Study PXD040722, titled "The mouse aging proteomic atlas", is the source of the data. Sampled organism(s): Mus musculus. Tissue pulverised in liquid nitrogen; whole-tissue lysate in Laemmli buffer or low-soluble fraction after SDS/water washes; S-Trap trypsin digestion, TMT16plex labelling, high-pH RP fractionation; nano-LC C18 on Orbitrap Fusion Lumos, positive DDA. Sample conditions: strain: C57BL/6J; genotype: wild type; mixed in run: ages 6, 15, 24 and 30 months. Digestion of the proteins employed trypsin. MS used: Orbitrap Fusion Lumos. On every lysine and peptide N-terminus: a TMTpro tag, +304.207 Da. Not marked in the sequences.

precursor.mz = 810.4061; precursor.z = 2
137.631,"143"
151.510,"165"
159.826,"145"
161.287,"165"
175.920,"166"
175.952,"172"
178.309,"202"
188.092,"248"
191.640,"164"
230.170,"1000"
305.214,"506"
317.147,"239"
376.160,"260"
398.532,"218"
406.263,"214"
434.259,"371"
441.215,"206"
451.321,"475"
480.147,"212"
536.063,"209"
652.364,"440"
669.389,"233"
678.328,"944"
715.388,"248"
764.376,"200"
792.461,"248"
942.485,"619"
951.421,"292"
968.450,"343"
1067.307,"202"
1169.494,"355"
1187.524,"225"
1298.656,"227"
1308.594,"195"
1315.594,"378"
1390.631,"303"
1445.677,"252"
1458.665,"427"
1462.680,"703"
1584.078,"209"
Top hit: EEDSGEW(diox)K
Est. probability: 0.90
Molecular formula: C57[13C]14H108N12[15N]4O26
Calculated monoisotopic mass: 1618.7972 Da
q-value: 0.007
From protein: Myomesin 2 (Myom2, Q14BI5)
Organism: Mus musculus
Neutral mass: 1618.798 Da
Fragment assignments:
305.214,cleaved tag
406.263,a1
434.259,b1
451.321,y1
652.364,y2-NH3
669.389,y2
678.328,b3
942.485,y5
951.421,b6
1169.494,b7